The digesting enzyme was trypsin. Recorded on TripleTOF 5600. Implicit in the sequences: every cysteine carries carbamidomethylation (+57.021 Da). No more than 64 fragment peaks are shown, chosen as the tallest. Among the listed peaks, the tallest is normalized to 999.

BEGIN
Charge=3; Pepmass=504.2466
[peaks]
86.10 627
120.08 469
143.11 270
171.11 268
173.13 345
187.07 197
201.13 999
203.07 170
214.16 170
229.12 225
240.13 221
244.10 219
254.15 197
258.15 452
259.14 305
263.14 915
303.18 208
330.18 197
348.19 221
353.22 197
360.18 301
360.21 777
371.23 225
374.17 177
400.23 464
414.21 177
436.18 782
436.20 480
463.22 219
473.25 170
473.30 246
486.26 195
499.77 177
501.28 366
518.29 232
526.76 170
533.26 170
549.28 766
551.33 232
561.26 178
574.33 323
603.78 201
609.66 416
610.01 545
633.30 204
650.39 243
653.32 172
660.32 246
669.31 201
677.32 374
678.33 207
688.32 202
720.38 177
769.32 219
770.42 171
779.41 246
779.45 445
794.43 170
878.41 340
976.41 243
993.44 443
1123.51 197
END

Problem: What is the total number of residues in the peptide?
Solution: Residues: 13.

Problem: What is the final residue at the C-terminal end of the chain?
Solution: Lysine, i.e. K.

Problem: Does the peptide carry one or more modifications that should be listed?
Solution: None.

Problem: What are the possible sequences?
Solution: VASLFDSNQICEK - very strong, 99%

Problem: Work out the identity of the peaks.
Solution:
- y3, 436.18
- y4, 549.28
- y5, 677.32
- y7, 878.41
- y8, 993.44
- b2, 171.11
- b3, 258.15
- b4, 371.23
- b5, 518.29
- y5-NH3, 660.32
- y8-NH3, 976.41
- b3-H2O, 240.13
- b4-H2O, 353.22
- internal SLF-H2O, 330.18
- internal SLF, 348.19
- internal SLFD, 463.22
- imm. L/I, 86.10
- imm. F, 120.08

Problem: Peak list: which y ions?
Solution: y3, y4, y5, y7 and y8.

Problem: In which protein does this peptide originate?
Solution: EPM2A-interacting protein 1 (EPM2AIP1, Q7L775), residues 547 to 559.